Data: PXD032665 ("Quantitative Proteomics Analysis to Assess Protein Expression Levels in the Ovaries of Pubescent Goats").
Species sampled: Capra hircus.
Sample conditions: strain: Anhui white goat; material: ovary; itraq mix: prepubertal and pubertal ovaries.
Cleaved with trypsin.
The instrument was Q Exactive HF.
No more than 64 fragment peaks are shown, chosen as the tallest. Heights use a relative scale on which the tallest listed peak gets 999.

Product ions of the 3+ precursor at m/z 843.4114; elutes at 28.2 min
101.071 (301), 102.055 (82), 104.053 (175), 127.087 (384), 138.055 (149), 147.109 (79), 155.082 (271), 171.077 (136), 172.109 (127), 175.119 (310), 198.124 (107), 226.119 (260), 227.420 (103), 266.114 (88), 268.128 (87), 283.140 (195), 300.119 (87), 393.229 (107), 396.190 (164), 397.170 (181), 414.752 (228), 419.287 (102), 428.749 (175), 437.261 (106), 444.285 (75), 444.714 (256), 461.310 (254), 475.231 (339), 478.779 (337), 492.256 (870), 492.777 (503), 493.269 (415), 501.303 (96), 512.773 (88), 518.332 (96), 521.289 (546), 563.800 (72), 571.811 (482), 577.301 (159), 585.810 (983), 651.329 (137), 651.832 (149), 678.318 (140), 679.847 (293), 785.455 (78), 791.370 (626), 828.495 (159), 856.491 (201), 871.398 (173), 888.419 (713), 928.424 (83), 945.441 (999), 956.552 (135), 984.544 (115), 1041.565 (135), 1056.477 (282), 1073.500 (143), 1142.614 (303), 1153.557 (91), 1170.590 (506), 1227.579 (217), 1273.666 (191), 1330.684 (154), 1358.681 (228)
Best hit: (+304.21)-RGPP(+15.99)GAQGEMGPQGPP(+15.99)GEP(+15.99)GFR (likely)
Interpreted peaks: y9+ at 945.441 | b9++ at 585.810 | y4+ at 492.256 | y8+ at 888.419 | y7+ at 791.370 | b8++ at 521.289 | b7++ at 492.777 | int. GP-CO at 127.087 | y4-NH3+ at 475.231 | y1+ at 175.119 | imm. Q at 101.071 | b11++ at 679.847 | y10-NH3+ at 1056.477 | int. GP at 155.082 | int. PQ at 226.119 | y8++ at 444.714 | b1+ at 461.310 | b11+ at 1358.681 | y12+ at 1227.579 | b6+ at 856.491 | int. GPQ at 283.140 | int. PP(+15.99)GE at 397.170 | b6++ at 428.749 | imm. M at 104.053 | y8-NH3+ at 871.398 | y7++ at 396.190 | b9-NH3++ at 577.301 | a6+ at 828.495 | a11+ at 1330.684 | b10++ isotope at 651.832 | y10+ at 1073.500 | y6+ at 678.318 | b10++ at 651.329 | int. P(+15.99)G at 171.077 | a7+ at 956.552 | b8+ at 1041.565 | b7+ at 984.544 | b5++ at 393.229 | int. PQ-CO at 198.124 | b2-NH3+ at 501.303 | b2+ at 518.332 | b8-NH3++ at 512.773 | int. GPP(+15.99) at 268.128 | int. P(+15.99)GE at 300.119 | y9-NH3+ at 928.424 | imm. E at 102.055 | b5+ at 785.455